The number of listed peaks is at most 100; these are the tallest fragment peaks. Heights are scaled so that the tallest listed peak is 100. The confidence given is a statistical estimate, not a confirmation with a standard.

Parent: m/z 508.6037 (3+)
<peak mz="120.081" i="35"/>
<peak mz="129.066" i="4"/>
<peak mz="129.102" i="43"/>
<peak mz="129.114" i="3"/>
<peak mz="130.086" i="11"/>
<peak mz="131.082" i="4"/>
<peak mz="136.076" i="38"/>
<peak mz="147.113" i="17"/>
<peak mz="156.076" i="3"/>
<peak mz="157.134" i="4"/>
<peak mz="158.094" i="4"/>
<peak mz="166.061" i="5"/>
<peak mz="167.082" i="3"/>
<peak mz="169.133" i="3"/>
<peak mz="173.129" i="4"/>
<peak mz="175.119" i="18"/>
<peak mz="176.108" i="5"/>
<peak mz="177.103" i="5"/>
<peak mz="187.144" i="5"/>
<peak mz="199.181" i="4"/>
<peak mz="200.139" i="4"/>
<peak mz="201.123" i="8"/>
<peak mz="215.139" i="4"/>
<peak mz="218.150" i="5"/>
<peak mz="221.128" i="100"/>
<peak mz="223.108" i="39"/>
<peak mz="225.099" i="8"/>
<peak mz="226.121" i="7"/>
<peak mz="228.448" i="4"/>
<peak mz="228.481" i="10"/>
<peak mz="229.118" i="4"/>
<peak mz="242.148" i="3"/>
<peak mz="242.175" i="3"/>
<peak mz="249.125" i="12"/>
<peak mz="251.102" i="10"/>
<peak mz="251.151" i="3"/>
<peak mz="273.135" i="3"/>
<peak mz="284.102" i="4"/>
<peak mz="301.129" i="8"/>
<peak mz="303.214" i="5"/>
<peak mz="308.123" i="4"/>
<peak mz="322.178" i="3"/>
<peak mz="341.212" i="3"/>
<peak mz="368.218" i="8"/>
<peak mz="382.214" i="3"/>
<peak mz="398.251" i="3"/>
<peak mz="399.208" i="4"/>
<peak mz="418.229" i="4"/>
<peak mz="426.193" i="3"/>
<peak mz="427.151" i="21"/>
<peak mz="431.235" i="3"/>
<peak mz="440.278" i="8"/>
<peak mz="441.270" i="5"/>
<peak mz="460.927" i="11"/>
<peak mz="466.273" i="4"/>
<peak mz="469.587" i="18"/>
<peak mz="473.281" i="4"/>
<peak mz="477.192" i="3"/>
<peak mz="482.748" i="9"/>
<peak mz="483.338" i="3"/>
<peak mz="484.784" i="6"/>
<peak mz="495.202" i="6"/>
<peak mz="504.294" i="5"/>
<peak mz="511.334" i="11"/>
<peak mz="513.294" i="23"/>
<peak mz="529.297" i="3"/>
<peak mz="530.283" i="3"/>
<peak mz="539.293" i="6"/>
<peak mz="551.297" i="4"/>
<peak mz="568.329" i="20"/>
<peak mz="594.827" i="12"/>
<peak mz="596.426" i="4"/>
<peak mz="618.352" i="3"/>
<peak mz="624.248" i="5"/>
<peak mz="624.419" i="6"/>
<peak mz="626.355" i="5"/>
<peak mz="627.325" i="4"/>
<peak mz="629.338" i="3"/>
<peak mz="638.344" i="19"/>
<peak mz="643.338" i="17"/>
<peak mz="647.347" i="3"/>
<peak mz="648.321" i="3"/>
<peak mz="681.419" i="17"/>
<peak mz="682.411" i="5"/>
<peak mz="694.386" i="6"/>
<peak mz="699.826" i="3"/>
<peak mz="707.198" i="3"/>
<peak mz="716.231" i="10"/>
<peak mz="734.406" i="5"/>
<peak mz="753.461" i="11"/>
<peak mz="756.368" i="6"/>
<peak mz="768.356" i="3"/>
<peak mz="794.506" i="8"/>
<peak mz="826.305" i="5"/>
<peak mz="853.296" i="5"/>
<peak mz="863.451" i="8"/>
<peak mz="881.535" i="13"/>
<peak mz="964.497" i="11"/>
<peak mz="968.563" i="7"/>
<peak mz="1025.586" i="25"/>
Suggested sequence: TFSYGSSLIQHRK, probability 99%
Theoretical neutral mass: 1522.7892 Da | Precursor error: +0.0 ppm
Ions assigned:
ion	m/z
y1+	147.113
y2+	303.214
y3+	440.278
y4+	568.329
y5+	681.419
y5++	341.212
y6+	794.506
y7+	881.535
y7++	441.270
y8+	968.563
y8++	484.784
y9+	1025.586
y9++	513.294
y10++	594.827
y11++	638.344
b2+	249.125
y1-H2O+	129.102
y1-NH3+	130.086
y4-NH3+	551.297
y9-H2O++	504.294
y11-H2O++	629.338
a2+	221.128
int. SL-CO	173.129
int. SL	201.123
int. SY-CO	223.108
int. IQ	242.148
int. SY	251.102
int. SYG	308.123
imm F	120.081
imm R	129.114
imm Y	136.076

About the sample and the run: The origin of the sample is Homo sapiens. Pull-down of endogenously NeonGreen-tagged DNA polymerase theta (Polθ) from nuclear extracts of HEK-293T knock-in cells to identify its binding partners, compared with the same beads incubated in extracts of untagged parental HEK cells. The study addresses how Polθ repairs DNA double-strand breaks in mitosis and interacts with homologous recombination proteins; three independent experiments were analysed. Experimental condition: strain: HEK-293T; material: nuclear extract; extract: mNeonGreen-Trap immunoprecipitation. The digestion used trypsin. The mass spectrometer used was Orbitrap Exploris 480, with HCD as the fragmentation method.